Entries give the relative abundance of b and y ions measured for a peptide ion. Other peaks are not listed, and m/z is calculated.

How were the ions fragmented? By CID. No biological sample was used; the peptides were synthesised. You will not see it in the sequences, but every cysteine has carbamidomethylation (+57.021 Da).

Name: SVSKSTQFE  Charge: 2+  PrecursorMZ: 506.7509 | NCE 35
148.060 = 0.040 "y1";
187.108 = 0.210 "b2";
274.140 = 0.020 "b3";
295.129 = 0.380 "y2";
295.661 = 0.040 "b6^2";
359.690 = 0.010 "b7^2";
402.235 = 0.060 "b4";
413.701 = 0.020 "y7^2";
423.187 = 0.040 "y3";
433.224 = 0.060 "b8^2";
463.235 = 0.030 "y8^2";
489.267 = 0.240 "b5";
524.235 = 0.020 "y4";
590.314 = 0.050 "b6";
611.267 = 0.050 "y5";
718.373 = 0.430 "b7";
739.362 = 0.050 "y6";
826.394 = 1.000 "y7";
865.441 = 0.230 "b8"

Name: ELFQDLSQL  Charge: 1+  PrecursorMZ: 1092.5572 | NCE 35
390.202 = 0.010 "b3";
460.277 = 0.030 "y4";
518.261 = 0.060 "b4";
575.304 = 0.060 "y5";
633.288 = 0.160 "b5";
703.362 = 0.170 "y6";
746.372 = 0.570 "b6";
833.404 = 0.490 "b7";
850.430 = 0.310 "y7";
961.463 = 1.000 "b8"

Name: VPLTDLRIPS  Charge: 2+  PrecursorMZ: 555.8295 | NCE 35
197.128 = 0.073 "b2";
203.103 = 0.183 "y2";
310.213 = 0.073 "b3";
316.187 = 0.024 "y3";
350.703 = 0.049 "y6^2";
398.240 = 0.037 "b7^2";
401.227 = 0.037 "y7^2";
411.260 = 0.049 "b4";
454.782 = 0.159 "b8^2";
457.769 = 0.073 "y8^2";
472.288 = 0.134 "y4";
503.308 = 0.829 "b9^2";
506.295 = 1.000 "y9^2";
526.287 = 0.207 "b5";
585.372 = 0.244 "y5";
700.399 = 0.195 "y6";
795.472 = 0.110 "b7";
801.446 = 0.366 "y7";
908.556 = 0.342 "b8";
914.531 = 0.171 "y8";
1005.609 = 0.024 "b9";
1011.583 = 0.073 "y9"

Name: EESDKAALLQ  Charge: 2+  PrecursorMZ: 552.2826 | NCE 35
259.092 = 0.102 "b2";
260.160 = 0.877 "y2";
346.124 = 0.020 "b3";
373.245 = 0.449 "y3";
422.706 = 0.041 "b8^2";
423.240 = 0.102 "y8^2";
444.282 = 0.143 "y4";
461.151 = 0.082 "b4";
479.248 = 0.265 "b9^2";
487.761 = 0.143 "y9^2";
515.319 = 0.143 "y5";
589.246 = 0.061 "b5";
643.414 = 0.122 "y6";
660.284 = 0.061 "b6";
731.321 = 0.163 "b7";
758.441 = 0.082 "y7";
844.405 = 0.367 "b8";
845.473 = 0.510 "y8";
957.489 = 1.000 "b9"

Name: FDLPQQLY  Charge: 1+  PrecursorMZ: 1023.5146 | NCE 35
423.224 = 0.050 "y3";
601.298 = 0.080 "b5";
648.335 = 1.000 "y5";
729.357 = 0.290 "b6";
761.419 = 0.180 "y6";
842.441 = 0.940 "b7"

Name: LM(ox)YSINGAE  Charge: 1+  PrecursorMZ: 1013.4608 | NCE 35
390.162 = 0.104 "y4";
424.190 = 0.219 "b3";
503.246 = 0.188 "y5";
511.222 = 0.198 "b4";
590.278 = 0.271 "y6";
624.306 = 0.469 "b5";
738.349 = 0.646 "b6";
753.341 = 1.000 "y7";
795.371 = 0.229 "b7";
866.408 = 0.812 "b8";
900.377 = 0.073 "y8"

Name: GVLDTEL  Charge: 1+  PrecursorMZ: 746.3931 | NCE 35
362.192 = 0.040 "y3";
385.208 = 0.070 "b4";
477.219 = 0.070 "y4";
486.256 = 0.280 "b5";
590.303 = 0.150 "y5";
615.298 = 1.000 "b6"

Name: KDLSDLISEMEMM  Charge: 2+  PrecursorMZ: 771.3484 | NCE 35
281.099 = 0.130 "y2";
357.213 = 0.030 "b3";
393.224 = 0.010 "b7^2";
410.141 = 0.040 "y3";
444.245 = 0.020 "b4";
541.182 = 0.120 "y4";
559.272 = 0.090 "b5";
566.781 = 0.020 "b10^2";
631.303 = 0.290 "b11^2";
670.224 = 0.070 "y5";
672.356 = 0.230 "b6";
696.823 = 0.390 "b12^2";
757.257 = 0.650 "y6";
785.440 = 1.000 "b7";
870.341 = 0.160 "y7";
872.472 = 0.130 "b8";
983.425 = 0.070 "y8";
1001.515 = 0.270 "b9";
1098.452 = 0.020 "y9";
1132.555 = 0.180 "b10";
1185.484 = 0.020 "y10";
1261.598 = 0.510 "b11";
1298.568 = 0.010 "y11";
1392.639 = 0.090 "b12"

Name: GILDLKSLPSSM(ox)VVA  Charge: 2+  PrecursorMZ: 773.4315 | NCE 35
399.224 = 0.040 "b4";
435.227 = 0.010 "y4";
512.308 = 0.130 "b5";
512.805 = 0.040 "b10^2";
517.781 = 0.070 "y10^2";
522.259 = 0.010 "y5";
556.322 = 0.030 "b11^2";
574.323 = 0.010 "y11^2";
609.291 = 0.030 "y6";
629.839 = 0.130 "b12^2";
631.837 = 0.050 "y12^2";
640.403 = 0.050 "b6";
679.373 = 0.740 "b13^2";
688.379 = 0.050 "y13^2";
706.344 = 1.000 "y7";
727.435 = 0.110 "b7";
728.908 = 0.790 "b14^2";
744.921 = 0.050 "y14^2";
819.428 = 0.060 "y8";
840.519 = 0.920 "b8";
906.460 = 0.090 "y9";
937.572 = 0.040 "b9";
1024.604 = 0.030 "b10";
1034.555 = 0.080 "y10";
1111.636 = 0.040 "b11";
1147.639 = 0.030 "y11";
1258.671 = 0.030 "b12";
1357.740 = 0.060 "b13"